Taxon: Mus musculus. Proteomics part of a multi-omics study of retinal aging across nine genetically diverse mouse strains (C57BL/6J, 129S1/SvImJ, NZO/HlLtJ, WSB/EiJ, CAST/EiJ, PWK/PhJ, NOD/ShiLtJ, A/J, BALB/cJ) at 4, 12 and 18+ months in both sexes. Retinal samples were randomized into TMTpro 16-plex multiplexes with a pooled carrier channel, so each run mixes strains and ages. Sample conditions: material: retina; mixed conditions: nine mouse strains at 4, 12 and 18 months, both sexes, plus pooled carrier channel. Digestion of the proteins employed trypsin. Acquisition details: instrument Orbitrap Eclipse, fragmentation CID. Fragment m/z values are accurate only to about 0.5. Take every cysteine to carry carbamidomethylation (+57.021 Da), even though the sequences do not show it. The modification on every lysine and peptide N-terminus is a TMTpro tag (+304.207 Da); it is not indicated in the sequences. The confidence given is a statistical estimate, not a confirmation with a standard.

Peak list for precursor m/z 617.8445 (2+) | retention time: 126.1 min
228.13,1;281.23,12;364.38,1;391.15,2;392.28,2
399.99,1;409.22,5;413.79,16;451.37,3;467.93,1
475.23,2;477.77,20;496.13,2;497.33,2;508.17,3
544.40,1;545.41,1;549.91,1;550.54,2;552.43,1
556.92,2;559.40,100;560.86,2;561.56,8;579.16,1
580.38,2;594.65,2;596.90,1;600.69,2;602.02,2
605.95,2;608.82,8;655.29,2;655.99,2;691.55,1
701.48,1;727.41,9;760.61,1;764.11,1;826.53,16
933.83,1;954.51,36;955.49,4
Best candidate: GFAFVQYV, secure, 99%
Modifications: only the fixed ones; Error: +2.1 ppm; Backbone bonds with an ion: 3 of 7; Source protein: Heterogeneous nuclear ribonucleoproteins C1/C2 (Hnrnpc, Q9Z204); Position in protein: 51-58; Taxon: Mus musculus; Observed mass: 1233.674 Da; Residues the ladder does not order: G1-F4, Y7-V8
Identified fragments: 281.23 y2 | 409.22 y3 | 508.17 y4 | 727.41 b4 | 826.53 b5 | 954.51 b6 | 391.15 y3-18 | 608.82 parent-18(2+) | 955.49 b6 isotope